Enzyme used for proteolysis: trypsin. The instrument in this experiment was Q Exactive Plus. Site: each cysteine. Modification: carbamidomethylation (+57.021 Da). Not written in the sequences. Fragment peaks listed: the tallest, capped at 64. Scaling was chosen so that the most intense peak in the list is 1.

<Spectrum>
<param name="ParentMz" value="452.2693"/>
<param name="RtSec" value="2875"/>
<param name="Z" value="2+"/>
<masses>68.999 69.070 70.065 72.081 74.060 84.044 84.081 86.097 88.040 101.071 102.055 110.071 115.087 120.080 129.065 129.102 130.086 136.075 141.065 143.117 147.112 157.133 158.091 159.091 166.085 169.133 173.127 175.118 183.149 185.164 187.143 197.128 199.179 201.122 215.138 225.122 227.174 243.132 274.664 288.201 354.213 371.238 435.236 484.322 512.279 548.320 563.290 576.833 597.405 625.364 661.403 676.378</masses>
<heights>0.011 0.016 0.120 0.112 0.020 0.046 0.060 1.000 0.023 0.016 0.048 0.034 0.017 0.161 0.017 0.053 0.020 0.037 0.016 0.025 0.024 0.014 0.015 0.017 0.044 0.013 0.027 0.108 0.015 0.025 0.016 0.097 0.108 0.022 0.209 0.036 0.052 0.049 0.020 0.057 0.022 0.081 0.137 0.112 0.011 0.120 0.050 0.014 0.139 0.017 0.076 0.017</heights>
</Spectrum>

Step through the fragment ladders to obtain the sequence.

The precursor is at m/z 452.2693, its charge is 2+, and its neutral mass is 902.524 Da.

Starting from water plus a proton (19.018), the y series reads from the C-terminus:
y1 175.118: +156.100 = R
y2 288.201: +113.083 = L/I
y3 435.236: +147.035 = M(+15.99)
y4 548.320: +113.084 = L/I
y5 661.403: +113.083 = L/I
The gap from the last y ion to the whole peptide (MH+) is 242.13, which corresponds to a gap, perhaps E + L/I, or K + N

Putting the steps together: [242.13 Da]LLM[Oxidation]LR. This is not a full sequence. Leu and Ile weigh the same, so both are written L.

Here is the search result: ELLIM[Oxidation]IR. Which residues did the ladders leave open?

242.13 = EL (calculated 242.127)
Calculated mass 902.526 Da; observed 902.524 Da.

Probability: 0.98
Peak identities: 175.118 y1 +R, 288.201 y2 +I, 435.236 y3 +M[Oxidation], 548.320 y4 +I, 274.664 y4++, 661.403 y5 +L, 243.132 b2 +EL, 158.091 y1-NH3, 371.238 y3-CH4SO, 484.322 y4-CH4SO, 597.405 y5-CH4SO, 225.122 b2-H2O, 102.055 a1, 215.138 a2, 199.179 internal LL-CO, 227.174 internal LL, 84.044 imm(E-H2O), 86.097 imm(L/I)